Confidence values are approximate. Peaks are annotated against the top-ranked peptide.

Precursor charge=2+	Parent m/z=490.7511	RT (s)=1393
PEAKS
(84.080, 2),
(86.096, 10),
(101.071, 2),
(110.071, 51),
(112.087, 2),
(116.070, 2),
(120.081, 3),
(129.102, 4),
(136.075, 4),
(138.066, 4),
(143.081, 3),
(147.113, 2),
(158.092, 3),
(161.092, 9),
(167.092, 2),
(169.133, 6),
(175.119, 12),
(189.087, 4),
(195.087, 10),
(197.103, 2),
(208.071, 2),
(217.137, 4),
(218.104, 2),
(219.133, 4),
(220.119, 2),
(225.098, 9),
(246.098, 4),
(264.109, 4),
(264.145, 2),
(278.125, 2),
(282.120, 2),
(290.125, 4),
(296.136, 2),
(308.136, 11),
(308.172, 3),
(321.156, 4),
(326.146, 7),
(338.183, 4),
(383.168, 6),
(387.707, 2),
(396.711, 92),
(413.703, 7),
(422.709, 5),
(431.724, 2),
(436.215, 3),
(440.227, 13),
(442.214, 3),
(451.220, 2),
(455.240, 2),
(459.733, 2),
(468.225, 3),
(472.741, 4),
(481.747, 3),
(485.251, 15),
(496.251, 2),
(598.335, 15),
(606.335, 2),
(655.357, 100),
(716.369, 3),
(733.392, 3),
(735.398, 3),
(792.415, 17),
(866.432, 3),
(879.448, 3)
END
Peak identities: 175.119 (y1 +R); 338.183 (y2 +Y); 485.251 (y3 +F); 598.335 (y4 +I); 655.357 (y5 +G); 792.415 (y6 +H); 396.711 (y6²⁺); 879.448 (y7 +S); 440.227 (y7²⁺); 189.087 (b2 +TS); 326.146 (b3 +H); 383.168 (b4 +G); 496.251 (b5 +I); 158.092 (y1-NH3); 321.156 (y2-NH3); 468.225 (y3-NH3); 308.136 (b3-H2O); 161.092 (a2); 481.747 (precursor-H2O²⁺); 167.092 (internal HG-CO); 195.087 (internal HG); 197.103 (internal SH-CO); 225.098 (internal SH); 264.109 (internal SHG-H2O); 282.120 (internal SHG); 308.172 (internal HGI); 455.240 (internal HGIF); 86.096 (imm L/I); 110.071 (imm H); 112.087 (imm R-NH3); 120.081 (imm F); 136.075 (imm Y)
Matches:
1. TSHGIFYR | almost certain
Modified residues: none
Precursor error: +0.1 ppm
Explained intensity: 81%
Backbone bonds with an ion: 7 of 7
Residues the ladder does not order: none

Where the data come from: Organism: Prevotella intermedia ATCC 25611 = DSM 20706. Sample conditions: strain: ATCC 25611. Proteins were digested with trypsin. The mass spectrometer was Orbitrap Fusion Lumos.